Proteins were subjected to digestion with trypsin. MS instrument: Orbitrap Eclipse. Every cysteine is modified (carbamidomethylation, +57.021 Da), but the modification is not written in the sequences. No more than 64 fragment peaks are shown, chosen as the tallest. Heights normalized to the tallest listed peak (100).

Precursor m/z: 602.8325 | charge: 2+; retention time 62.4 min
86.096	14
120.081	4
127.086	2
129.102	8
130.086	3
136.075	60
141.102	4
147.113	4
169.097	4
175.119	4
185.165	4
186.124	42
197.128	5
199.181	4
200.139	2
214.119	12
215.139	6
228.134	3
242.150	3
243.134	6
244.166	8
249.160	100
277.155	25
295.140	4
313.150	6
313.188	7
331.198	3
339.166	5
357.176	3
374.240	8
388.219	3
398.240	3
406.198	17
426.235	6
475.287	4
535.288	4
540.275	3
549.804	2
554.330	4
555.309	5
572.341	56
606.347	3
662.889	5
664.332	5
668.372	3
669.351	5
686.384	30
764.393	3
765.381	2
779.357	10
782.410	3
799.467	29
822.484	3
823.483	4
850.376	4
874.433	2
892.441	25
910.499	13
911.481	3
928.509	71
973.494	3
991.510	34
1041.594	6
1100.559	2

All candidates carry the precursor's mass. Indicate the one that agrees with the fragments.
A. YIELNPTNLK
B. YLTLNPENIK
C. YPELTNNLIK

Candidate A, YIELNPTNLK. Matched b and y ions stand at 10 for A, 5 for B and 2 for C.

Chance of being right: 0.99
Ion assignments:
86.10  imm(L/I)
129.10  y1-H2O
130.09  y1-NH3
136.08  imm(Y)
147.11  y1
200.14  LN-CO internal
215.14  IE-CO internal
228.13  LN internal
243.13  IE internal
249.16  a2
277.16  b2
295.14  NPT-H2O internal
313.15  NPT internal
339.17  ELN-H2O internal
357.18  ELN internal
374.24  y3
406.20  b3
426.24  LNPT internal
475.29  y4
554.33  y5-H2O
555.31  y5-NH3
572.34  y5
668.37  y6-H2O
669.35  y6-NH3
686.38  y6
799.47  y7
910.50  y8-H2O
911.48  y8-NH3
928.51  y8
1041.59  y9
Probably mixed in: NVVLDEFGSPK (2+), giving b2 214.12, y2 244.17, b3 313.19, y3 331.20, y4 388.22, y5 535.29, y6 664.33, y7 779.36, b8 874.43, y8 892.44, y9 991.51